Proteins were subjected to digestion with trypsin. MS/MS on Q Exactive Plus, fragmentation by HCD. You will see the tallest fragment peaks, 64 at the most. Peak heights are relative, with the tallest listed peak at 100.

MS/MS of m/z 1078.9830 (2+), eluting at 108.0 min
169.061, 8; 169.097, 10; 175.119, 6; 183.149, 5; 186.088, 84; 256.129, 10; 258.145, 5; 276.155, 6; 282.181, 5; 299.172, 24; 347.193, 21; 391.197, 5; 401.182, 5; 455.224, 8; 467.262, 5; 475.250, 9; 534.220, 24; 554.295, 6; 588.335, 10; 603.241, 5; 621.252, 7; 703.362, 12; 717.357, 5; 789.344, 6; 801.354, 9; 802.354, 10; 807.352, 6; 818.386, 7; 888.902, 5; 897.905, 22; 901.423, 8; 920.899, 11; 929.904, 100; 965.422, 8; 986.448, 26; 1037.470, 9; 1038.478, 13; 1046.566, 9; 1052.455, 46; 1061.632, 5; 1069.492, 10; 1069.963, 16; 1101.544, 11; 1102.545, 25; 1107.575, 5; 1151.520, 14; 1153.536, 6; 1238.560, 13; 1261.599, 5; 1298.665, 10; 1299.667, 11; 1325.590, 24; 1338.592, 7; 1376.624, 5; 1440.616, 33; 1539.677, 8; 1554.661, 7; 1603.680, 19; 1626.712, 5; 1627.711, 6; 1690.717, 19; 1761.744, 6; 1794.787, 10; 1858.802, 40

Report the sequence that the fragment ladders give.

The precursor ion (m/z 1078.9830, charge 2+) has a neutral mass of 2155.951 Da.

y ladder (C-terminus first), start = water + proton (19.018):
y2 276.155: +257.137 = a gap that may be E + K, or R + T (this step gives no order)
y3 347.193: +71.038 = A
y4 475.250: +128.057 = Q
y5 588.335: +113.085 = L/I
y6 703.362: +115.027 = D
y7 818.386: +115.024 = D
y8 965.422: +147.036 = M(+15.99)
y9 1052.455: +87.033 = S
y10 1151.520: +99.065 = V
y11 1238.560: +87.040 = S
y12 1325.590: +87.030 = S
y13 1440.616: +115.026 = D
y14 1603.680: +163.064 = Y
y15 1690.717: +87.037 = S
y16 1761.744: +71.027 = A
y17 1858.802: +97.058 = P
From the end of the y ladder to the whole peptide (MH+): 298.16 = residues not identified by this step

Series: b; read from: N-terminus; start: a proton (1.007):
b2 186.088: +185.081 = a gap that may be A + N, or G + Q (this step gives no order)
b3 299.172: +113.084 = L/I
b5 467.262: +168.090 = a gap that may be A + P (this step gives no order)
b6 554.295: +87.033 = S
b7 717.357: +163.062 = Y

The steps fix [gap 185.081]LPASYDSSVSM(+15.99)DDLQA[gap 257.137], where a mass stands for residues that they leave open. Leu and Ile weigh the same, so both are written L.

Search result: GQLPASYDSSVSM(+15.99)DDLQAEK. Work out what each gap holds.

185.081 Da is GQ, whose residues add up to 185.080.
257.137 Da is EK, whose residues add up to 257.138.
Its calculated mass is 2155.958 Da, and the precursor gives 2155.951.

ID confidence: almost certain, 99%
Identified fragments:
- 276.155: y2+ +EK
- 347.193: y3+ +A
- 475.250: y4+ +Q
- 588.335: y5+ +L
- 703.362: y6+ +D
- 818.386: y7+ +D
- 965.422: y8+ +M(+15.99)
- 1052.455: y9+ +S
- 1151.520: y10+ +V
- 1238.560: y11+ +S
- 1325.590: y12+ +S
- 1440.616: y13+ +D
- 1603.680: y14+ +Y
- 1690.717: y15+ +S
- 1761.744: y16+ +A
- 1858.802: y17+ +P
- 929.904: y17++
- 986.448: y18++ +L
- 186.088: b2+ +GQ
- 299.172: b3+ +L
- 467.262: b5+ +PA
- 554.295: b6+ +S
- 717.357: b7+ +Y
- 258.145: y2-H2O+
- 901.423: y8-CH4SO+
- 1261.599: y12-CH4SO+
- 1376.624: y13-CH4SO+
- 1539.677: y14-CH4SO+
- 1626.712: y15-CH4SO+
- 897.905: y17-CH4SO++
- 920.899: y17-H2O++
- 169.061: b2-NH3+
- 169.097: internal PA
- 256.129: internal PAS
- 282.181: internal LPA
- 534.220: internal PASYD
- 621.252: internal PASYDS
- 1627.711: y15-CH4SO+ isotope